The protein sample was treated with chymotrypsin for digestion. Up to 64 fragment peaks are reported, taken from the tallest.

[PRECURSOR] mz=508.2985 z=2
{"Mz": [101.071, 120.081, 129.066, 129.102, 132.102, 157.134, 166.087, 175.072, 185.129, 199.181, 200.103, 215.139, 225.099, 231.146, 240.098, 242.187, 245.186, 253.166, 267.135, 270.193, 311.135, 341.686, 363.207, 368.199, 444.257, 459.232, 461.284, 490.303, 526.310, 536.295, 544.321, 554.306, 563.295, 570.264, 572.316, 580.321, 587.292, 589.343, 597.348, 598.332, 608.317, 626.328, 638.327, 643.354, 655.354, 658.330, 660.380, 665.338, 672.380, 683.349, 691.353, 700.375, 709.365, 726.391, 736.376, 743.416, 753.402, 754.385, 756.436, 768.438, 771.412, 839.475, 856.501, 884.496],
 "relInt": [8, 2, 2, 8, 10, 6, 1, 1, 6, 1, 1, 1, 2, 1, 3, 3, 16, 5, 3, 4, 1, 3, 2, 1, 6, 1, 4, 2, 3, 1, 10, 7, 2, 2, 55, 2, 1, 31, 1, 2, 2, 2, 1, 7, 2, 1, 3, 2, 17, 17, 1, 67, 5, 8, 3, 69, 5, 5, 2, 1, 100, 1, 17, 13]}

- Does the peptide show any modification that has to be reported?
  Negative.

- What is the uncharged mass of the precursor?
  With 1.00728 as the proton mass, (m/z − 1.00728) × 2 = 1014.582 Da.

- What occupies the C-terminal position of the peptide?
  Leucine or isoleucine (L/I).

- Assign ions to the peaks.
    132.10 y1
  245.19 y2
  270.19 b2
  444.26 b4
  572.32 b5
  700.38 b6
  771.41 b7
  884.50 b8
  253.17 b2-NH3
  554.31 b5-H2O
  683.35 b6-NH3
  341.69 b6-H2O 2+
  753.40 b7-H2O
  754.39 b7-NH3
  544.32 a5
  672.38 a6
  743.42 a7
  856.50 a8
  157.13 internal AL-CO
  175.07 internal SS
  185.13 internal AL
  200.10 internal QA
  459.23 internal RSSQ
  101.07 immonium Q

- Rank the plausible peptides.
  LRSSQQALL, 99%

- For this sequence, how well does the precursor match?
  m/z calculated: 508.2984. Resulting error: +0.2 ppm.

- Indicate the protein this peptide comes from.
  ATP synthase subunit alpha, mitochondrial (atp-1, Q9XXK1), residues 500 to 508.

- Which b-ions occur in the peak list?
  b2, b4, b5, b6, b7 and b8.